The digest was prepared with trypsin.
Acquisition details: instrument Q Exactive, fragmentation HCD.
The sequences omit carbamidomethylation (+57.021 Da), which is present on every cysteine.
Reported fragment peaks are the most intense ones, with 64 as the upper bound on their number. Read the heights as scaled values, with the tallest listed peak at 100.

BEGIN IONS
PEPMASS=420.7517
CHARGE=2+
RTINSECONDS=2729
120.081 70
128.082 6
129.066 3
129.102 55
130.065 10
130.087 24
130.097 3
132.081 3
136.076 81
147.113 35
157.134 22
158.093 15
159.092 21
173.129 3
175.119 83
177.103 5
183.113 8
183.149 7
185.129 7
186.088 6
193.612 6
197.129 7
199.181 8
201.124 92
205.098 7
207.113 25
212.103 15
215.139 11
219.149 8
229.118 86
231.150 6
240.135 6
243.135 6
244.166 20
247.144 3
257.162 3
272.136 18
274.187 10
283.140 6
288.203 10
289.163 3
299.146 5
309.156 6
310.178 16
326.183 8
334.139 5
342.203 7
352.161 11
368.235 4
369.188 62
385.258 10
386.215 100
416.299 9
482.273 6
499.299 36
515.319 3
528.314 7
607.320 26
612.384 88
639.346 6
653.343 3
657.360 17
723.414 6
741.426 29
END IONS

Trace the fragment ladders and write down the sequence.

For precursor m/z 420.7517 and charge 2+: neutral mass 839.489 Da.

Take water plus a proton (19.018) as the start and read the y series from the C-terminus:
y1 175.119: +156.101 = R
y2 289.163: +114.044 = N
y3 386.215: +97.052 = P
y4 499.299: +113.084 = L/I
y5 612.384: +113.085 = L/I
y6 741.426: +129.042 = E
Interval from the last y ion to the full peptide (MH+): 99.07 = V

b series, read from the N-terminus, starting from a proton (1.007):
b2 229.118: +228.111 = a gap that could be D + L/I, or E + V, or M + P
b3 342.203: +113.085 = L/I

We match the spectrum to VELLPNR, calculated mass 839.487 Da. The ladders do not distinguish L from I.

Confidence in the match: 0.99
Peaks accounted for:
| m/z | ion |
|---|---|
| 386.22 | y3 |
| 201.12 | a2 |
| 612.38 | y5 |
| 229.12 | b2 |
| 175.12 | y1 |
| 369.19 | y3-NH3 |
| 499.30 | y4 |
| 741.43 | y6 |
| 272.14 | y2-NH3 |
| 212.10 | internal PN |
| 158.09 | y1-NH3 |
| 215.14 | internal EL-CO |
| 342.20 | b3 |
| 243.14 | internal EL |
| 723.41 | y6-H2O |
| 482.27 | y4-NH3 |
| 289.16 | y2 |